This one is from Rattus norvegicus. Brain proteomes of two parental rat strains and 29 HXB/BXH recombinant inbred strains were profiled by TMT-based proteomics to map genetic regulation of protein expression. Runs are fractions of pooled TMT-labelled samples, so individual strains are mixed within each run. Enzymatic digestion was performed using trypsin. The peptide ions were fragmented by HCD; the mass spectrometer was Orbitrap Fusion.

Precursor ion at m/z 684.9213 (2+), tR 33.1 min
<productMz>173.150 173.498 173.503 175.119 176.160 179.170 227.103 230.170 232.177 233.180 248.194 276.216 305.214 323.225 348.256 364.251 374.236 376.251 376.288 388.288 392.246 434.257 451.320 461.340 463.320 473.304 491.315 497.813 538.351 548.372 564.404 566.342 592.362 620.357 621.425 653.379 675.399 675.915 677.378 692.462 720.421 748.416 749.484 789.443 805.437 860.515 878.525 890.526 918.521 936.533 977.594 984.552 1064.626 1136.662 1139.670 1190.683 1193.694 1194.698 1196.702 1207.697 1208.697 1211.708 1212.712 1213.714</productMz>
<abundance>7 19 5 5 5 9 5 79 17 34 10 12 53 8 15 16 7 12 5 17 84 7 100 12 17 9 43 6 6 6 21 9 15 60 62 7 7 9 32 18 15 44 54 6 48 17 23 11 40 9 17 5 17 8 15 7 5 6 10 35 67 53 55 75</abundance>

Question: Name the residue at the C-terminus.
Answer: Lysine [K].

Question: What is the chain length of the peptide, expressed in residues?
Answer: Length: 8 residues.

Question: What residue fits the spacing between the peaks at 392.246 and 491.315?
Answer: Observed 99.069, residue mass 99.068, matched to valine (V).

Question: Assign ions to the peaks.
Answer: intact tag (305.214); a1 (364.251); b1 (392.246); y1 (451.320); a2 (463.320); b2-H2O (473.304); b2 (491.315); y2 (564.404); a3 (592.362); b3 (620.357); y3 (621.425); precursor-H2O++ (675.915); b4 (677.378); y4 (692.462); a5 (720.421); b5 (748.416); y5 (749.484); b6 (805.437); y6-H2O (860.515); y6 (878.525); a7 (890.526); b7 (918.521); y7 (977.594)

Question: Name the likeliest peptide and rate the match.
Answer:
1) (+304.21)-SVEGAGLK(+304.21)	0.99